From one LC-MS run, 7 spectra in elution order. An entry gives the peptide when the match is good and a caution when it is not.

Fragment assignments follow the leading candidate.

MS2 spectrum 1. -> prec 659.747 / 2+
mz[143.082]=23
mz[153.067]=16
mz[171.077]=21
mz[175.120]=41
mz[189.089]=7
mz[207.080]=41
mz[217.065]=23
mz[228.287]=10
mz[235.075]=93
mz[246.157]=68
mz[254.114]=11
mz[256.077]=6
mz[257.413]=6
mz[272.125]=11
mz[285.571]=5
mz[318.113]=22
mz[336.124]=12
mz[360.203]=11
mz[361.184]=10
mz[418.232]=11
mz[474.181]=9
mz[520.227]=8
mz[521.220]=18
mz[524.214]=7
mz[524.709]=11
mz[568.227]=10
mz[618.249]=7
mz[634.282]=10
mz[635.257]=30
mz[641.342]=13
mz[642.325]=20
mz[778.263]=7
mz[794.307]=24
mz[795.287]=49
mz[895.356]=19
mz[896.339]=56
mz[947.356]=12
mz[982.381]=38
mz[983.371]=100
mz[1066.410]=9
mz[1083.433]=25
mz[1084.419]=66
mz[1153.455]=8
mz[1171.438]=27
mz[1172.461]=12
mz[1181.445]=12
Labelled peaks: 175.120 is y1+, 246.157 is y2+, 361.184 is y3+, 521.220 is y4+, 635.257 is y5+, 795.287 is y6+, 896.339 is y7+, 983.371 is y8+, 1084.419 is y9+, 1171.438 is y10+, 235.075 is b2+, 336.124 is b3+, 778.263 is y6-NH3+, 1066.410 is y9-H2O+, 171.077 is b2-CH4SO+, 217.065 is b2-H2O+, 272.125 is b3-CH4SO+, 318.113 is b3-H2O+, 207.080 is a2+, 189.089 is internal ST
Candidates:
1) M[+15.9949]STSTC[+57.0215]NC[+57.0215]N[+0.9840]AR	fairly confident
Theoretical neutral mass: 1317.4748 Da
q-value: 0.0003

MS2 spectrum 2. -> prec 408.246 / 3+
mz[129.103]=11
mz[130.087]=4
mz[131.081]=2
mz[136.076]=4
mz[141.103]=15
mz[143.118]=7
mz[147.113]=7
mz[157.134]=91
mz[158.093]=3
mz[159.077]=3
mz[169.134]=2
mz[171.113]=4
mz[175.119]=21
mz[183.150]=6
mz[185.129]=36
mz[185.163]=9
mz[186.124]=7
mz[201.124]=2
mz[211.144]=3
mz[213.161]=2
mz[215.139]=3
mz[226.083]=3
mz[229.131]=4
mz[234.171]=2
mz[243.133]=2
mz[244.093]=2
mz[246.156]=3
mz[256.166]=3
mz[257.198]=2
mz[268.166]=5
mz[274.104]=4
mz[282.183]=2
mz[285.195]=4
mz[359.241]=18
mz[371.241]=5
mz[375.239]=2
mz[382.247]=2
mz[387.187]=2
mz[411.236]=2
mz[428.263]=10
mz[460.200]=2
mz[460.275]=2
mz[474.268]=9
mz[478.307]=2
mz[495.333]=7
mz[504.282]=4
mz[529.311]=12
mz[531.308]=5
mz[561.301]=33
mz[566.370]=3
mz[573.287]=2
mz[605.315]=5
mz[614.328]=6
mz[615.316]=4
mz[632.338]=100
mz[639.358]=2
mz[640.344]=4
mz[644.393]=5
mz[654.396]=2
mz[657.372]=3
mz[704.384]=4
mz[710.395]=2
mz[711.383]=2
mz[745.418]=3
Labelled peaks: 175.119 is y1+, 371.241 is y3+, 186.124 is y3++, 428.263 is y4+, 529.311 is y5+, 657.372 is y6+, 285.195 is b2+, 382.247 is b3+, 495.333 is b4+, 566.370 is b5+, 158.093 is y1-NH3+, 411.236 is y4-NH3+, 639.358 is y6-H2O+, 640.344 is y6-NH3+, 710.395 is y7-H2O+, 711.383 is y7-NH3+, 268.166 is b2-NH3+, 478.307 is b4-NH3+, 257.198 is a2+
Candidates:
1) K[+57.0215]VPIAQTGPVR	tentative
2) [+57.0215]-KVPIAQTGPVR	doubtful
Too few site-determining ions to place the modification firmly.

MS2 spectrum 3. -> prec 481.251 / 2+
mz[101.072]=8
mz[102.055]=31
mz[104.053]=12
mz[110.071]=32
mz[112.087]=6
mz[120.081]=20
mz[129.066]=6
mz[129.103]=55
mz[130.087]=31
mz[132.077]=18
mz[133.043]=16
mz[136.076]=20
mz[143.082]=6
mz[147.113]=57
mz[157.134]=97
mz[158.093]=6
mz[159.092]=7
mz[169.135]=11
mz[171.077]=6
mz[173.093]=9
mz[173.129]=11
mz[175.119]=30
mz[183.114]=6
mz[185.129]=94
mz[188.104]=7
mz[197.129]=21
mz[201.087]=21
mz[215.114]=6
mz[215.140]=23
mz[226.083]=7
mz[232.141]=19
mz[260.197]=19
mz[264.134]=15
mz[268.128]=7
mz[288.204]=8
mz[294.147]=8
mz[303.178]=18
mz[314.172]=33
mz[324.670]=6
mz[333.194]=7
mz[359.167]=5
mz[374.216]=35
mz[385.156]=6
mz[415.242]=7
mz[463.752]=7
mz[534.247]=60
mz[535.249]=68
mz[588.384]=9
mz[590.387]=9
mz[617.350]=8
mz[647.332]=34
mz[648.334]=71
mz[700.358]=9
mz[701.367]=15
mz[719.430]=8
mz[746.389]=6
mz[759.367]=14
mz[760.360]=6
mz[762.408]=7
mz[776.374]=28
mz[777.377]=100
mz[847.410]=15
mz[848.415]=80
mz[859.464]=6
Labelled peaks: 175.119 is y1+, 232.141 is y2+, 303.178 is y3+, 374.216 is y4+, 534.247 is y5+, 647.332 is y6+, 776.374 is y7+, 847.410 is y8+, 185.129 is b2+, 314.172 is b3+, 158.093 is y1-NH3+, 215.114 is y2-NH3+, 157.134 is a2+, 102.055 is E immonium, 112.087 is R-NH3 immonium, 133.043 is C(cam) immonium, 535.249 is y5+ M+1, 648.334 is y6+ M+1, 777.377 is y7+ M+1, 848.415 is y8+ M+1
Candidates:
1) LAELC[+57.0215]AAGR picked at isotope +1	confident
Theoretical neutral mass: 959.4859 Da
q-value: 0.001
Source protein: Vinculin (A0A8R2M8N6)
Taxon: Bombyx mori

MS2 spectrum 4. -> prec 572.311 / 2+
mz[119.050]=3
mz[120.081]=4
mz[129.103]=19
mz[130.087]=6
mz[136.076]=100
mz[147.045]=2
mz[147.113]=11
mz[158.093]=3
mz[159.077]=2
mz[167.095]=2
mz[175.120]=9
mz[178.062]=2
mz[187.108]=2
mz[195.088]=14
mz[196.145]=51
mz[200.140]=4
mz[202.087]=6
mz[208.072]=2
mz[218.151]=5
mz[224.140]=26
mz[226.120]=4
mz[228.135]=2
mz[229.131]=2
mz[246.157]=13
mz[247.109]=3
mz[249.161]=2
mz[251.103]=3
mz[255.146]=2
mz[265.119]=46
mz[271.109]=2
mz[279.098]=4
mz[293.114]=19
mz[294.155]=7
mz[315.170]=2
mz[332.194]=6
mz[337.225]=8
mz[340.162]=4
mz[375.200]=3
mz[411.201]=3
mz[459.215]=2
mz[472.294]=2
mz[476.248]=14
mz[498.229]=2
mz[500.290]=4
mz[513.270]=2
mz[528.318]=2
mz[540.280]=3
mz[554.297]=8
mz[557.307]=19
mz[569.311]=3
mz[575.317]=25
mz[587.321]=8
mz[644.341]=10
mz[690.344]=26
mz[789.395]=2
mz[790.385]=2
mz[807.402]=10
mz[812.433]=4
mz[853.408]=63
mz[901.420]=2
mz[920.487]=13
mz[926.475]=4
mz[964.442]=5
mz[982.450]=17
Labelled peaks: no assignments
Candidates: no peptide assigned

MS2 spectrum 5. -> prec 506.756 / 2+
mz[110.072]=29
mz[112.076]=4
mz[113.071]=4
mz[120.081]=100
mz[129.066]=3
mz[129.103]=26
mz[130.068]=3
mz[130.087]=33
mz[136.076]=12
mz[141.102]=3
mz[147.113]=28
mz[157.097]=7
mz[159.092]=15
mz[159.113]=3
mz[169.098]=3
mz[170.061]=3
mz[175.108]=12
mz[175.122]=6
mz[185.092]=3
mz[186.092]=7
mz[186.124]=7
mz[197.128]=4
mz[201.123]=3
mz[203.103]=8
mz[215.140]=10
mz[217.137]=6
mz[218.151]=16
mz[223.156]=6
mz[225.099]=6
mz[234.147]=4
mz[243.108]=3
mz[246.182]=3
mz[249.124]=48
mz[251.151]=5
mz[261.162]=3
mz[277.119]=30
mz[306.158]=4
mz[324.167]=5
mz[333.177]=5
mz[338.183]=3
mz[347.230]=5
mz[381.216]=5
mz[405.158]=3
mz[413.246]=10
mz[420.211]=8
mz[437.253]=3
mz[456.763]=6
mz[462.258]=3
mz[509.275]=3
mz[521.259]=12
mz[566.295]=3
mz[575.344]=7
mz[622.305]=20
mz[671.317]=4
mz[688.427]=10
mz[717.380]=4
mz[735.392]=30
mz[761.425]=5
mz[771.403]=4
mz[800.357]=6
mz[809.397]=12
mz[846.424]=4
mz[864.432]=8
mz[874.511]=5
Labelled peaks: 147.113 is y1+, 218.151 is y2+, 333.177 is y3+, 420.211 is y4+, 521.259 is y5+, 622.305 is y6+, 735.392 is y7+, 864.432 is y8+, 277.119 is b2+, 129.103 is y1-H2O+, 130.087 is y1-NH3+, 201.123 is y2-NH3+, 717.380 is y7-H2O+, 846.424 is y8-H2O+, 249.124 is a2+, 175.108 is internal TT-CO, 185.092 is internal TT-H2O, 197.128 is internal LT-H2O, 203.103 is internal TT, 215.140 is internal LT, 120.081 is F immonium
Candidates:
1) FELTTSDAK picked at isotope +1	confident
Theoretical neutral mass: 1010.4920 Da
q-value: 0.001

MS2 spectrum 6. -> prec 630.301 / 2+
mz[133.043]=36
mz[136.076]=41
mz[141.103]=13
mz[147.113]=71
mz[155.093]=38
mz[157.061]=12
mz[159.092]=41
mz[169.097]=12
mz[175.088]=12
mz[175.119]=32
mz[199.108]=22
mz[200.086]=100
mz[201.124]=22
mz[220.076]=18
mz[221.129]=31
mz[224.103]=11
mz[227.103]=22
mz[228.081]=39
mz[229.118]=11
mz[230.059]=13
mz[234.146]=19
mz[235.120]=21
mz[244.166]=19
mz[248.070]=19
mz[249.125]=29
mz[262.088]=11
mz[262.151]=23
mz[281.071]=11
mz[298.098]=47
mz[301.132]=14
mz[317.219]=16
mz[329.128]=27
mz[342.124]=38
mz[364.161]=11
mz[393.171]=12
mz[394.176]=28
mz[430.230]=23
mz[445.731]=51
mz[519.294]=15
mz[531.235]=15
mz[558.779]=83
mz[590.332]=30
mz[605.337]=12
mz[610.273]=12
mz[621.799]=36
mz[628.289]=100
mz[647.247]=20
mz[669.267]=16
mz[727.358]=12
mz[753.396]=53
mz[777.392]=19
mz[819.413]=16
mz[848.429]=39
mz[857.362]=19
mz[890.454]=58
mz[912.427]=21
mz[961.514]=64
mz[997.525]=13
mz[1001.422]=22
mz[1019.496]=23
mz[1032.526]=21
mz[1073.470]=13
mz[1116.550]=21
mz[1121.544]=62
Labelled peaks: 175.119 is y1+, 262.151 is y2+, 777.392 is y6+, 848.429 is y7+, 961.514 is y8+, 1121.544 is y9+, 298.098 is b2+, 393.171 is b3-H2O+, 133.043 is C(cam) immonium, 159.092 is W immonium
Candidates:
1) HC[+57.0215]LASWIESR picked at isotope +1	fairly confident
Theoretical neutral mass: 1257.5924 Da
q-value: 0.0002

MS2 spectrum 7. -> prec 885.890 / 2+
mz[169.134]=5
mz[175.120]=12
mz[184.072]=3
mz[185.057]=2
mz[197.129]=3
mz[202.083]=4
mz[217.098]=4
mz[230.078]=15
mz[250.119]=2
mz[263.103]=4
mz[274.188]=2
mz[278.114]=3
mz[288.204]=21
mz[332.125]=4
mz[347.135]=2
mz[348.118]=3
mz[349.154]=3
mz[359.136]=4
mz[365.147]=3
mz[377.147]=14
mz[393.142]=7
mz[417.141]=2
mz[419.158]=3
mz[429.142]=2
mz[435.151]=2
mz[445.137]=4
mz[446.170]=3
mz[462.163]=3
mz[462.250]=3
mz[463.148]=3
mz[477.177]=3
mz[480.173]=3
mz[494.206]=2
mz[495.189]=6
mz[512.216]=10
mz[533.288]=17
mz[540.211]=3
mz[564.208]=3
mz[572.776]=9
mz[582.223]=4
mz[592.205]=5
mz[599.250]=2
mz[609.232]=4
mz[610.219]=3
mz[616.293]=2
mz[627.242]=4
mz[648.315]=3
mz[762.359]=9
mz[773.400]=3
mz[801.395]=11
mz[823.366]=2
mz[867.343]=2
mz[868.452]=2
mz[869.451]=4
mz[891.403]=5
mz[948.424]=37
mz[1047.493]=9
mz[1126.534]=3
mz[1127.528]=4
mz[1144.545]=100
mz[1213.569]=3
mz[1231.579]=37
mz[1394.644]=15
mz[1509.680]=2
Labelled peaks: 175.120 is y1+, 274.188 is y2+, 462.250 is y4+, 533.288 is y5+, 648.315 is y6+, 762.359 is y7+, 891.403 is y8+, 948.424 is y9+, 1047.493 is y10+, 1144.545 is y11+, 572.776 is y11++, 1231.579 is y12+, 616.293 is y12++, 1394.644 is y13+, 263.103 is b2+, 377.147 is b3+, 540.211 is b4+, 627.242 is b5+, 823.366 is b7+, 1126.534 is y11-H2O+, 1127.528 is y11-NH3+, 1213.569 is y12-H2O+, 359.136 is b3-H2O+, 609.232 is b5-H2O+, 610.219 is b5-NH3+, 349.154 is a3+, 512.216 is a4+, 599.250 is a5+, 169.134 is internal PV-CO, 197.129 is internal PV, 202.083 is internal N[+0.9840]N-CO, 230.078 is internal N[+0.9840]N, 250.119 is internal NY-CO, 278.114 is internal NY, 347.135 is internal NYS-H2O, 365.147 is internal NYS, 393.142 is internal N[+0.9840]NY, 480.173 is internal N[+0.9840]NYS
Candidates:
1) FN[+0.9840]NYSPVGENDAGMVR	fairly confident
Theoretical neutral mass: 1769.7679 Da
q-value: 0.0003
Source protein: Uncharacterized protein (A0A8R2AQY1)
Taxon: Bombyx mori

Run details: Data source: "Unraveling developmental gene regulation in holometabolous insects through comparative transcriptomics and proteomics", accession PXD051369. Origin (species): Bombyx mori. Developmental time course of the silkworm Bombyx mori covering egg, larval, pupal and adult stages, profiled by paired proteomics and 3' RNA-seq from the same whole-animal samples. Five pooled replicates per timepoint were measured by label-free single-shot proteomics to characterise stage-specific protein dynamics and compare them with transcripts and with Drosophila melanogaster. The sample: material: whole animal; time: pupa, day 3 post-pupation; stage: pupa. Protease: trypsin. The mass spectrometer used was Orbitrap Exploris 480, with HCD as the fragmentation method.